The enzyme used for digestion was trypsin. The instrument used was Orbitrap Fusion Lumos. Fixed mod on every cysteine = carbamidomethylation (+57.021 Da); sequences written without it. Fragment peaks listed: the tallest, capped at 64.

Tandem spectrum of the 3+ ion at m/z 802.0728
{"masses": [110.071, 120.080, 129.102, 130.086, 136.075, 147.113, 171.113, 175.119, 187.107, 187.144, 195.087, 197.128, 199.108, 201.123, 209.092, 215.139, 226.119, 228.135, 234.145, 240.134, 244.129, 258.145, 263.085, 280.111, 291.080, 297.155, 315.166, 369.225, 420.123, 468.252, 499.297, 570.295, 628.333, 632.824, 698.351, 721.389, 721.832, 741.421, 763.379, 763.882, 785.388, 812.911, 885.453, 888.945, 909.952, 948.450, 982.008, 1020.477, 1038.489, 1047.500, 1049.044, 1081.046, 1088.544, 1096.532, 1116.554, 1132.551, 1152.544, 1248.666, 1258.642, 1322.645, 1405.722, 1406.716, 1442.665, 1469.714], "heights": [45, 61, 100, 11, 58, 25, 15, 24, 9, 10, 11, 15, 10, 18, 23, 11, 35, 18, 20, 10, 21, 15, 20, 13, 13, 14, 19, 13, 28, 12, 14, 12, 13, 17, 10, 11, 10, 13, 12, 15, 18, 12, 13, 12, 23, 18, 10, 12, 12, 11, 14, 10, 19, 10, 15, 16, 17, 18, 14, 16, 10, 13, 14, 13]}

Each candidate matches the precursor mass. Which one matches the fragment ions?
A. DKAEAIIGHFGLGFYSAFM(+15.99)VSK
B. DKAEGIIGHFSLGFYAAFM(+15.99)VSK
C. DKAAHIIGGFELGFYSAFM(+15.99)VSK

Selected: A, DKAEAIIGHFGLGFYSAFM(+15.99)VSK. Series b and y, matched ions: 16 for A, 6 for B and 10 for C.

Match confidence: firm, 99%
Interpreted peaks:
147.11 y1
234.15 y2
698.35 y6
785.39 y7
948.45 y8
1152.54 y10
1322.65 y12
1469.71 y13
888.95 y16 2+
1081.05 y20 2+
244.13 b2
315.17 b3
628.33 b6
741.42 b7
468.25 b9 2+
570.30 b11 2+
129.10 y1-H2O
130.09 y1-NH3
721.39 y7-CH4SO
1088.54 y10-CH4SO
1258.64 y12-CH4SO
1405.72 y13-CH4SO
1049.04 y20-CH4SO 2+
226.12 b2-H2O
297.16 b3-H2O
171.11 internal-IG
187.11 internal-VS
195.09 internal-GH
228.14 internal-GLG
110.07 imm. H
120.08 imm. F
136.08 imm. Y
1406.72 y13-CH4SO isotope